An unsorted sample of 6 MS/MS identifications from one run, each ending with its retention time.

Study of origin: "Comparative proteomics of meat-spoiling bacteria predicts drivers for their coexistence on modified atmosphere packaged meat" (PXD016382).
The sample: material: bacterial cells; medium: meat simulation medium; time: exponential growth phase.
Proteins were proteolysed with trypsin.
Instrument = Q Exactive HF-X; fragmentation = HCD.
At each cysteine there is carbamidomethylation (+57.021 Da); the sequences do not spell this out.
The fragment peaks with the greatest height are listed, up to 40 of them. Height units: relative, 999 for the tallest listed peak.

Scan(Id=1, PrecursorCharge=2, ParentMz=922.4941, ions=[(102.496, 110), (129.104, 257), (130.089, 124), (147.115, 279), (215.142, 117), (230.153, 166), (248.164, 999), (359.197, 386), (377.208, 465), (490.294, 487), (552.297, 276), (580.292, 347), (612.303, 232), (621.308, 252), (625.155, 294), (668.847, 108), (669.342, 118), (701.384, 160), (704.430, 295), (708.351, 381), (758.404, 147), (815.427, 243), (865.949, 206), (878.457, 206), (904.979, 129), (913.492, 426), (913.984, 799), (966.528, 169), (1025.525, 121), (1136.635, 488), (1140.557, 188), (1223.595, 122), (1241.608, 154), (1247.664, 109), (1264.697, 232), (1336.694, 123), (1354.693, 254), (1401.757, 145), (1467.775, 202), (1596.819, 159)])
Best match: ITNNHQGLFDTIIETK [99%]
Identified fragments:
248.164  y2
913.984  parent-NH3 2+
1136.635  y10
490.294  y4
377.208  y3
913.492  parent-H2O 2+
359.197  y3-H2O
708.351  b6
580.292  b5
704.430  y6
147.115  y1
552.297  a5
129.104  y1-H2O
1354.693  b12
621.308  b11 2+
815.427  y14 2+
612.303  b11-H2O 2+
1264.697  y11
865.949  y15 2+
878.457  b8
1467.775  b13
1140.557  b10
966.528  y8
230.153  y2-H2O
701.384  y12 2+
1596.819  b14
1241.608  b11
758.404  y13 2+
1401.757  y12
130.089  y1-NH3
1336.694  b12-H2O
1223.595  b11-H2O
1025.525  b9
669.342  b12-NH3 2+
215.142  b2
1247.664  y11-NH3
668.847  b12-H2O 2+
tR = 50.9 min

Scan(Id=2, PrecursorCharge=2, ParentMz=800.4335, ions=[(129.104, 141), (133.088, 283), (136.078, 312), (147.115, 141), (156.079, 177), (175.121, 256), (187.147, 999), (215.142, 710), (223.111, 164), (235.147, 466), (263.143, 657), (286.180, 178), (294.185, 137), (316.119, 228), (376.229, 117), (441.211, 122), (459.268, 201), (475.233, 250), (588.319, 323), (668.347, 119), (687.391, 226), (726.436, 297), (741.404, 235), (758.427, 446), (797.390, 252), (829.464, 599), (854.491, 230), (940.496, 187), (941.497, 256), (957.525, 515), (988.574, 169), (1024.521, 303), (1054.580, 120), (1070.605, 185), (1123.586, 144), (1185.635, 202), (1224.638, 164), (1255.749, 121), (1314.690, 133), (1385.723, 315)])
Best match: TIAEDLQAAVINADR [99%]
Identified fragments:
187.147  a2
215.142  b2
829.464  y8
957.525  y9
758.427  y7
588.319  y5
1385.723  y13
175.121  y1
475.233  y4
741.404  y7-NH3
316.119  int. AED
687.391  y6
1185.635  y11
940.496  y9-NH3
1070.605  y10
286.180  b3
1314.690  y12
tR = 56.1 min

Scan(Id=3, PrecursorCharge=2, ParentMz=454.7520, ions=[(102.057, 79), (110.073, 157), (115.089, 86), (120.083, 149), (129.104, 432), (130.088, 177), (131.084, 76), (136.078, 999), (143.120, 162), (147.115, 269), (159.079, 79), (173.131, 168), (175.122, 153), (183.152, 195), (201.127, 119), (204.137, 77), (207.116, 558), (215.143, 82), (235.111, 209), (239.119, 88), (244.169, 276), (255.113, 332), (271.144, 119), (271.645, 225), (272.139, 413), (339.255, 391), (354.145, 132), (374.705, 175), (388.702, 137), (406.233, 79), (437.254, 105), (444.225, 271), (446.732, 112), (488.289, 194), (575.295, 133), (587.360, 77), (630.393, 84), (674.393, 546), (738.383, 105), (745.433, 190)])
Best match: YASVGNAVK [99%]
Identified fragments:
136.078  Y immonium
207.116  a2
674.393  y7
129.104  y1-H2O
147.115  y1
235.111  b2
488.289  y5
745.433  y8
130.088  y1-NH3
271.144  int. VGN
587.360  y6
tR = 28.9 min

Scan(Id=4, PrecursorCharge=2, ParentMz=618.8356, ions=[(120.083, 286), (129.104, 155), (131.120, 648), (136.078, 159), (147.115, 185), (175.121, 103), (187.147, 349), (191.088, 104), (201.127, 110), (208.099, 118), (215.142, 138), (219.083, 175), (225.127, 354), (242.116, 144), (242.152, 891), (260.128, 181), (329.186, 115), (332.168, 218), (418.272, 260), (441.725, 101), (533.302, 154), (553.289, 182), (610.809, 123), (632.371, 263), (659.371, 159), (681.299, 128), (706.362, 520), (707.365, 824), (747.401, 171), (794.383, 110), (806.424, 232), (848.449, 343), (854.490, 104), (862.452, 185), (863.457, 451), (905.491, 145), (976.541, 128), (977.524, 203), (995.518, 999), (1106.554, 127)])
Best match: LQFTDVN[Deamidated]GTIK [99%]
Identified fragments:
995.518  y9
242.152  b2
225.127  b2-NH3
187.147  int. TI-CO
848.449  y8
120.083  F immonium
632.371  y6
418.272  y4
147.115  y1
553.289  y10-H2O 2+
747.401  y7
129.104  y1-H2O
533.302  y5
215.142  int. TI
1106.554  y10-NH3
tR = 46.8 min

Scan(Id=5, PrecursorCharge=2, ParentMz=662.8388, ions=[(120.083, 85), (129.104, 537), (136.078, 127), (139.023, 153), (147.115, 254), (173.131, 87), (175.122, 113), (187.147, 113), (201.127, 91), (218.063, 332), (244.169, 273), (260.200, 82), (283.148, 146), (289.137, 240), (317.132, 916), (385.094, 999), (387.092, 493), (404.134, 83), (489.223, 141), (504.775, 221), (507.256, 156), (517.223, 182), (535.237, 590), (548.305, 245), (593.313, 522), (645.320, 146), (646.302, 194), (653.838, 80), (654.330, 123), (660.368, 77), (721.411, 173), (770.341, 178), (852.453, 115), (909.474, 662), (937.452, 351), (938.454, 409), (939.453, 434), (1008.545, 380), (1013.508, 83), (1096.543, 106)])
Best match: CGVVGMKPTYGR [99%]
Identified fragments:
317.132  b3
909.474  y8
593.313  y5
1008.545  y9
218.063  b2
289.137  a3
504.775  y9 2+
721.411  y6
136.078  Y immonium
654.330  parent-NH3 2+
852.453  y7
175.122  y1
653.838  parent-H2O 2+
tR = 33.0 min

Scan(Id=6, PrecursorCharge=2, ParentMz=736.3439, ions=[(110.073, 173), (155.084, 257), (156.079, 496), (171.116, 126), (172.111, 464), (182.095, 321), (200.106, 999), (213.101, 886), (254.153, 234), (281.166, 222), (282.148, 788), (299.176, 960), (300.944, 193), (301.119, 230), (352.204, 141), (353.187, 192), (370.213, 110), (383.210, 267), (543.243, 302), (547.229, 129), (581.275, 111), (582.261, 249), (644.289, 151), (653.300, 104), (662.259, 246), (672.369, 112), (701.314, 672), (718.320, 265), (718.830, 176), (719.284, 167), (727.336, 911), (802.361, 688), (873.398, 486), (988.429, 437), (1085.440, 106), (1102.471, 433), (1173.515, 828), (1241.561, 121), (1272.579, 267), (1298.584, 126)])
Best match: QAVANDATGTCGIGH [99%]
Identified fragments:
200.106  b2
299.176  b3
727.336  parent-H2O 2+
213.101  y2
1173.515  y12
282.148  b3-NH3
802.361  y8
701.314  y7
156.079  y1
873.398  y9
172.111  a2
988.429  y10
1102.471  y11
182.095  b2-H2O
543.243  y5
383.210  y4
1272.579  y13
582.261  b6-NH3
301.119  int. AND
281.166  b3-H2O
353.187  b4-NH3
110.073  H immonium
644.289  y6
352.204  b4-H2O
171.116  int. AV
581.275  b6-H2O
370.213  b4
1085.440  y11-NH3
653.300  b7-NH3
tR = 30.4 min